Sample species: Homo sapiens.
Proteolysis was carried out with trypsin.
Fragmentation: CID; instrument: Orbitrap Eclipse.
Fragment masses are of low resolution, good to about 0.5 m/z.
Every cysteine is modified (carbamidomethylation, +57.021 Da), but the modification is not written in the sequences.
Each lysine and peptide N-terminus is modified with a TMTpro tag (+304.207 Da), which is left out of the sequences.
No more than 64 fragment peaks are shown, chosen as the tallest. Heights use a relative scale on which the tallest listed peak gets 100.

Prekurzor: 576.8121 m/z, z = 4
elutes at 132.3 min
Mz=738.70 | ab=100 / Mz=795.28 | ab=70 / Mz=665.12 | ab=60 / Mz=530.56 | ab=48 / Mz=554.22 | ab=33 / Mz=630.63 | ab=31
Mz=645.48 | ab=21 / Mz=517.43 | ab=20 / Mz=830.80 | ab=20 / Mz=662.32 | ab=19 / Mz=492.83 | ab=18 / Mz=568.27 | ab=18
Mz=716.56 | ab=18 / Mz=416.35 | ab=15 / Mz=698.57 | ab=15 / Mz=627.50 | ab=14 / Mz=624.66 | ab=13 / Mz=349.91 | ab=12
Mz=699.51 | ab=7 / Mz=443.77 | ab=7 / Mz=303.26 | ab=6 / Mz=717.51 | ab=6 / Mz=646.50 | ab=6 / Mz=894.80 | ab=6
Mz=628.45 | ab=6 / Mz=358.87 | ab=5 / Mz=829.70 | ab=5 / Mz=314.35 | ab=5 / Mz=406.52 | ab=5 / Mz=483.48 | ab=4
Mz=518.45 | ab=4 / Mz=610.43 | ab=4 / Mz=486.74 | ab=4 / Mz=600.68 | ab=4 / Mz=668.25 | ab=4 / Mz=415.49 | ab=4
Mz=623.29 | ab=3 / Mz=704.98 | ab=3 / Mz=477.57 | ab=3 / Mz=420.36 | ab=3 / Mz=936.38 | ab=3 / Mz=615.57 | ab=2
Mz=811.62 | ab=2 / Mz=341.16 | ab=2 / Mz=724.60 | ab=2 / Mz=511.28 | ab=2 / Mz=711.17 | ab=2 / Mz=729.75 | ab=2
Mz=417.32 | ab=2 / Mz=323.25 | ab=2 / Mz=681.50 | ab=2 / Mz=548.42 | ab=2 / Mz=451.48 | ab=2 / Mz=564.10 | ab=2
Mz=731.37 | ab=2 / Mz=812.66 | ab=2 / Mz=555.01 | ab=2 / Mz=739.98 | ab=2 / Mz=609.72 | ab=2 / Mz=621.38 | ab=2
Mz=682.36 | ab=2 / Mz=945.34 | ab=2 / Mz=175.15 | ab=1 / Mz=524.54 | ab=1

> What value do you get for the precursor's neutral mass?
2303.219 Da, the result of (m/z minus 1.00728) times 4.

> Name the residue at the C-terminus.
Arginine, written R.

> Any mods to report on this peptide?
Nope.

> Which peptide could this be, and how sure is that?
DLSSHQLNEFLAQTLQR
Reliability: 99%

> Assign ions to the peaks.
m/z 303.26: y2+
m/z 323.25: y5++
m/z 358.87: y6++
m/z 416.35: y3+
m/z 417.32: y3+ isotope
m/z 420.36: b1+
m/z 517.43: y4+
m/z 518.45: y4+ isotope
m/z 610.43: y10++
m/z 627.50: y5-H2O+
m/z 645.48: y5+
m/z 646.50: y5+ isotope
m/z 665.12: b9++
m/z 698.57: y6-H2O+
m/z 716.56: y6+
m/z 717.51: y6+ isotope
m/z 738.70: b10++
m/z 795.28: b11++
m/z 811.62: y7-H2O+
m/z 812.66: y7-H2O+ isotope
m/z 829.70: y7+
m/z 830.80: b12++
m/z 894.80: b13++

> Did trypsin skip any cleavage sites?
No missed cleavages.

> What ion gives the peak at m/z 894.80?
It is b13++ at m/z 894.80: the first 13 residues (DLSSHQLNEFLAQ), charge 2+.

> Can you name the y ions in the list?
y2, y3, y4, y5, y6, y7 and y10.

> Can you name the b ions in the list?
b1, b9, b10, b11, b12 and b13.